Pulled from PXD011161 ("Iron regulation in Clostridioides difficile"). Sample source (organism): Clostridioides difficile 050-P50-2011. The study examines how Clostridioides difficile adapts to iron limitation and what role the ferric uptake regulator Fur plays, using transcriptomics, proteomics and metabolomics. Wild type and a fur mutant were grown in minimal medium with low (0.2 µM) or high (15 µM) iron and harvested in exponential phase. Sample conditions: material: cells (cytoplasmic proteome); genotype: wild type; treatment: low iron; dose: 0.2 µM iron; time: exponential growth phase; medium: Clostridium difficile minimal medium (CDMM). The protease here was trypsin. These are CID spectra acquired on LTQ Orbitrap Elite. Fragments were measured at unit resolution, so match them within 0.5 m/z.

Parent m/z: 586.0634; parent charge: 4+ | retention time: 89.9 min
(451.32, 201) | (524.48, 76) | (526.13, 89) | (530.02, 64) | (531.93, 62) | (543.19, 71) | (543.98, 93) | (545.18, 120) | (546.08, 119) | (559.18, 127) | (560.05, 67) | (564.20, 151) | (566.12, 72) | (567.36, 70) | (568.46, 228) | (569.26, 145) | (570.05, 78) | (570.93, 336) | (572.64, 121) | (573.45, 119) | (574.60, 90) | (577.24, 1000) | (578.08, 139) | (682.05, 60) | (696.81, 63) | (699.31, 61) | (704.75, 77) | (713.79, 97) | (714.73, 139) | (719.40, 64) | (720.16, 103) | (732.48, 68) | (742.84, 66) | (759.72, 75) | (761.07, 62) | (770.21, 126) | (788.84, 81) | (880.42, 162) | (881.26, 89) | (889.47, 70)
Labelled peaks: y3 (451.32); y4 (564.20); y13²⁺ (770.21); b6 (732.48); b14²⁺ (788.84); b14³⁺ (526.13); b16²⁺ (889.47); b16-H2O²⁺ (880.42)
Peptide: IDKVEFADETKIEGTTLYIR
Confidence in the match: firm, 99%
Modified residues: none
Molecular formula: C105H169N25O35
Calculated monoisotopic mass: 2340.2213 Da
Mass error: +1.4 ppm
Bonds covered: 5 of 19
Protein: D-proline reductase (Dithiol) proprotein PrdA (prdA, A0A9P3YR60)
Position in protein: 182-201
Organism: Clostridioides difficile
Residues the ladder does not order: I1-F6, D8-G14, Y18-R20